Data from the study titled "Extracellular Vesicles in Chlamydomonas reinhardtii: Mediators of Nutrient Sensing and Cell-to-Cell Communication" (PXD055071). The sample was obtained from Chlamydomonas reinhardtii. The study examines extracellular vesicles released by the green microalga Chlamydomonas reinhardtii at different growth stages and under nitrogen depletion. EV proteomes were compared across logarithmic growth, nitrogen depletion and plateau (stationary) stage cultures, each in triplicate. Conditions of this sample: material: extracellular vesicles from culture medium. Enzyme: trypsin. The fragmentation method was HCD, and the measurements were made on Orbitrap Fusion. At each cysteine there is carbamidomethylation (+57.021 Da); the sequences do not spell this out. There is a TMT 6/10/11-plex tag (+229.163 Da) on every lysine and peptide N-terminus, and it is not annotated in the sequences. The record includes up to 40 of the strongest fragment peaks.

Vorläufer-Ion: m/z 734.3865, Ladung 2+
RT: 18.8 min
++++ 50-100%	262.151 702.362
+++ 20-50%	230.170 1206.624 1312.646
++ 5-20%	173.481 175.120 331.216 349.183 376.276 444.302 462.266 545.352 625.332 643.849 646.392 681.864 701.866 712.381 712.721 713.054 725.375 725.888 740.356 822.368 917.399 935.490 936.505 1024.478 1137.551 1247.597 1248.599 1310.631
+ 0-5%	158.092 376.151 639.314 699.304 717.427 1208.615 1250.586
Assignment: TLTTAW[Dioxidation]VGDSR (0.90)
PTMs: dioxidation on W6; Formula: C60[13C]4H103N16[15N]O22; Calculated monoisotopic mass: 1466.7568 Da; Error: +1.1 ppm; Explained intensity: 39%; Backbone bonds with an ion: 8 of 10; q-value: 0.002; Taxon: Chlamydomonas reinhardtii; Precursor neutral mass: 1466.758 Da
Peak labels:
mz,ion
175.120,y1
262.151,y2
822.368,y7
1024.478,y9
1137.551,y10
331.216,b1
444.302,b2
545.352,b3
646.392,b4
717.427,b5
935.490,b6
1206.624,b9
158.092,y1-17
725.375,precursor-18^2+
230.170,cleaved tag